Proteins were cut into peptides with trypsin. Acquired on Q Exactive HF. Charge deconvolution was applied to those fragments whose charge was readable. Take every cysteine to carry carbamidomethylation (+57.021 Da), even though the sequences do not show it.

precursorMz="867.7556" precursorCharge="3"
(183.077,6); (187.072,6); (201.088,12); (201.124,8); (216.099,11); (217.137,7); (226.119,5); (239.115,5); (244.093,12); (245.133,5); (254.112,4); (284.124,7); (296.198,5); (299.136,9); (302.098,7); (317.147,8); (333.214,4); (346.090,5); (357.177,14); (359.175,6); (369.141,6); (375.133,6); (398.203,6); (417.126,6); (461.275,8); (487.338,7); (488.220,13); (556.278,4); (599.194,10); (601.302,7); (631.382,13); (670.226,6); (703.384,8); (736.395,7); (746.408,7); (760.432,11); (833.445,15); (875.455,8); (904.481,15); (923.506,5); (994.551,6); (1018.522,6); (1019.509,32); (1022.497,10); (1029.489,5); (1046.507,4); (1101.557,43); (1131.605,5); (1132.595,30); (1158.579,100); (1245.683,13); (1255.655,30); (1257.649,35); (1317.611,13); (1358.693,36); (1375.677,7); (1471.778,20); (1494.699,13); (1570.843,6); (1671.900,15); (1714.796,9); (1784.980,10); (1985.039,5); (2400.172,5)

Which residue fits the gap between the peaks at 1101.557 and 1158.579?
Gap of 57.022 observed, consistent with residue mass 57.021 for glycine (G).

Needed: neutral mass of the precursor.
First m/z − 1.00728, then × 3: 2600.245 Da.

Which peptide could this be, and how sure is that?
* EAADDDAEITVLTVGPEDASDALRK - 0.99

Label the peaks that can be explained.
487.34  y(4)
760.43  y(7) +ASD
875.46  y(8) +D
1101.56  y(10) +PE
1158.58  y(11) +G
1257.65  y(12) +V
1358.69  y(13) +T
1471.78  y(14) +L
736.40  y(14)++
1570.84  y(15) +V
1671.90  y(16) +T
1784.98  y(17) +I
1985.04  y(19) +AE
201.09  b(2) +EA
183.08  b(2)-H2O
254.11  b(3)-H2O
369.14  b(4)-H2O
599.19  b(6)-H2O
670.23  b(7)-H2O
187.07  internal AD
201.12  internal TV
284.12  internal GPE
302.10  internal ADD
346.09  internal DDD
417.13  internal ADDD

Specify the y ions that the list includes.
y4, y7, y8, y10, y11, y12, y13, y14, y15, y16, y17 and y19.

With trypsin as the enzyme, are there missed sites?
1 (after R24).

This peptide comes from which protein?
Electron transfer flavoprotein subunit beta (etfB, A0ABY3ZAW8), residues 52 to 76.

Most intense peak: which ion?
m/z 1158.579 is labelled y(11), which refers to the last 11 residues (GPEDASDALRK), charge 1+.